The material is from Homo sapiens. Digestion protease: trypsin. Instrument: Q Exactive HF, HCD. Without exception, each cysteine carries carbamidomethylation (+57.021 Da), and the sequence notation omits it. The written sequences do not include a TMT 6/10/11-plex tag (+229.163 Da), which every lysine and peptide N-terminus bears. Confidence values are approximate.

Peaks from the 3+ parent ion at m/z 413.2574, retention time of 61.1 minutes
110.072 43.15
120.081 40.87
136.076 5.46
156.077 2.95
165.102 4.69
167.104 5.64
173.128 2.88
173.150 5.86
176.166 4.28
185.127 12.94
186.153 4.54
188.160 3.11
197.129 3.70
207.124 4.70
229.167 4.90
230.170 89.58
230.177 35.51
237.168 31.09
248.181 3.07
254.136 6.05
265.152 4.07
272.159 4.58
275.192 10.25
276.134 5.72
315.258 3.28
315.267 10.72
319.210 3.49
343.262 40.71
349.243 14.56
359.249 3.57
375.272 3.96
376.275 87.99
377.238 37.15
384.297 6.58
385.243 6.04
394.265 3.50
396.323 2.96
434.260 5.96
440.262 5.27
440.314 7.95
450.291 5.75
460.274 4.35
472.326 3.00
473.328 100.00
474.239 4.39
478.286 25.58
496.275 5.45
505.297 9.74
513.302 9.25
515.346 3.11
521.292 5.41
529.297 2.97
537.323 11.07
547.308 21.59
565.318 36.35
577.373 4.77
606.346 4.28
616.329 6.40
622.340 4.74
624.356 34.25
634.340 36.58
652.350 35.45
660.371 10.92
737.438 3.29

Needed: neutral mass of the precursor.
Subtract 1.00728 from the m/z and multiply the result by 3: 1236.750 Da.

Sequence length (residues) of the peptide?
Residues: 7.

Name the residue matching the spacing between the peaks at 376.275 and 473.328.
Gap 97.053: proline (P), residue mass 97.053.

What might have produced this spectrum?
FTSSLPK (prob. 95%)

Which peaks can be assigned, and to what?
376.275 (y(1) +K) | 473.328 (y(2) +P) | 237.168 (y(2)^2+) | 377.238 (b(1) +F) | 478.286 (b(2) +T) | 565.318 (b(3) +S) | 652.350 (b(4) +S) | 359.249 (y(1)-NH3) | 460.274 (b(2)-H2O) | 547.308 (b(3)-H2O) | 634.340 (b(4)-H2O) | 349.243 (a(1)) | 450.291 (a(2)) | 537.323 (a(3)) | 624.356 (a(4)) | 120.081 (Imm-F) | 230.170 (cleaved tag)

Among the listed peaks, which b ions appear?
b1, b2, b3 and b4.